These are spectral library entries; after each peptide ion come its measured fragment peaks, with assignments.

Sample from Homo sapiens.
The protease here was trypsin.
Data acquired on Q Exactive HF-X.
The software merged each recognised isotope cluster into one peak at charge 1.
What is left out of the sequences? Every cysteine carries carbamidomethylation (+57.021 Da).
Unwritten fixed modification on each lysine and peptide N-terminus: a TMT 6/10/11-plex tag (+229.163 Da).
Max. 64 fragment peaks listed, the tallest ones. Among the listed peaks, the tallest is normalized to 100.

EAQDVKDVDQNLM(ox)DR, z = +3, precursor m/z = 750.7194
2186.153: 100
2029.028: 49
175.120: 36 "y1"
230.171: 33 "whole tag"
1458.789: 30 "b9"
1244.693: 27 "b7"
673.338: 22 "b4"
1513.822: 18 "y11-64"
1700.890: 17 "b11"
728.371: 12 "y6-64"
359.214: 11 "b1"
2093.048: 10
2012.031: 8 "b14-64"
942.468: 8 "y8-64"
1586.848: 8 "b10"
110.072: 8
1301.662: 7
2116.073: 7
2168.134: 7
1827.945: 7 "y14-64"
1129.666: 6 "b6"
1672.899: 6 "a11"
169.098: 5
1956.992: 5
558.311: 5 "b3"
331.219: 5 "a1"
430.251: 5 "b2"
1343.762: 5 "b8"
1785.981: 4 "a12"
860.528: 4
141.103: 4
158.093: 4 "y1-17"
2014.018: 4
240.135: 4
102.055: 4 "imm. E"
772.407: 4 "b5"
342.131: 4
2059.051: 4
112.087: 4 "imm. R-17"
2235.129: 3
376.277: 3
1590.814: 3
173.150: 3
273.122: 3 "y2-17"
1414.752: 3 "y10-64"
1057.494: 3 "y9-64"
290.147: 3 "y2"
188.160: 3
1813.980: 3 "b12"
1087.564: 3
1577.832: 3 "y11"
136.076: 3
711.343: 2
101.071: 2 "imm. Q"
156.124: 2
1358.699: 2
159.101: 2
792.370: 2 "y6"
356.158: 2
215.104: 2
248.182: 2
843.397: 2 "y7-64"
186.153: 2
176.160: 2
Reliability: very high